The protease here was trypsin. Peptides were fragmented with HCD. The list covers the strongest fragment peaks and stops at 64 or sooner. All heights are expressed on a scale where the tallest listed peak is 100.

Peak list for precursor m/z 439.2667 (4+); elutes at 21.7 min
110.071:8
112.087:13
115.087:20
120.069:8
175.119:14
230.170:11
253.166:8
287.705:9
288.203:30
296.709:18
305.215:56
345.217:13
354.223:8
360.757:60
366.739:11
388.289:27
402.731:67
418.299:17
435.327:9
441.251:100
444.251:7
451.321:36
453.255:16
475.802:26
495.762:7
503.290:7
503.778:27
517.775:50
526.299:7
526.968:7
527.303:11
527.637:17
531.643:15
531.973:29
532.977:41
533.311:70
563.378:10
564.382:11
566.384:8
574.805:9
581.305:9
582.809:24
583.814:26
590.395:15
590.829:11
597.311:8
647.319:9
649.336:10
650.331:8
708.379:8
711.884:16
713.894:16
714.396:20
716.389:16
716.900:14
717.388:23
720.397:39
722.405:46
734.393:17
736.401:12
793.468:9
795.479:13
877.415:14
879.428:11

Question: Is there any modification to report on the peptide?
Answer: Yes. Mods: a TMTpro tag on the N-terminus and a TMTpro tag on K9.

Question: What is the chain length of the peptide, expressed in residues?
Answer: 9 residues in total.

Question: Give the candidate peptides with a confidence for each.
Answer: (tmtpro)-LRDDTELRK(tmtpro)
Confidence: very high
Next best: none

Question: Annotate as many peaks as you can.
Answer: y1 451.321, y3^2+ 360.757, y5^2+ 475.802, y6^2+ 533.311, y7^2+ 590.829, b1 418.299, b2^2+ 287.705, b3^2+ 345.217, b4^2+ 402.731, b5^2+ 453.255, b6^2+ 517.775, y2-NH3 590.395, b5-H2O^2+ 444.251, immonium R-NH3 112.087, tag ion 305.215

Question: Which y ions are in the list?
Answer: y1, y3, y5, y6 and y7.

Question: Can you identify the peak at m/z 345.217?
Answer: The peak at m/z 345.217 is assigned to b3^2+, which represents the first 3 residues (LRD), charge 2+.

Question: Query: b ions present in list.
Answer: b1, b2, b3, b4, b5 and b6.

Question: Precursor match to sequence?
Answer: The calculated m/z equals 439.2659; accordingly, the error equals +1.9 ppm.